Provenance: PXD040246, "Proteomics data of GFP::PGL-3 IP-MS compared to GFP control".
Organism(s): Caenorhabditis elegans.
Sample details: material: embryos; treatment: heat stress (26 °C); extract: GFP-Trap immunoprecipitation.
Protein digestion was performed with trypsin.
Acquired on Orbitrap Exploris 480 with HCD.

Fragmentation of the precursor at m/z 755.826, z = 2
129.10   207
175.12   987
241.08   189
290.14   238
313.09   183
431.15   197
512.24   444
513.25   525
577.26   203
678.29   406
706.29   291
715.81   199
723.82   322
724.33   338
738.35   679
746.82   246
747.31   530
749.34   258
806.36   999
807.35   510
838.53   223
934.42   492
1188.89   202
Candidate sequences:
* VDSM(ox)QQGATASEDR - 99%
Formula: C57H95N19O27S
Share of listed intensity explained: 58%
Organism: Caenorhabditis elegans
Measured neutral mass: 1509.637 Da
Order taken from the database: D2-Q5, A10-E12
Fragment assignments: {"y8": 806.36, "y1": 175.12, "precursor-NH3^2": 747.31, "y9": 934.42, "y6": 678.29, "precursor-CH4SO^2": 723.82, "y13^2": 706.29, "y7": 749.34, "precursor-H2O^2": 746.82, "y2": 290.14, "y5": 577.26, "b4-H2O": 431.15}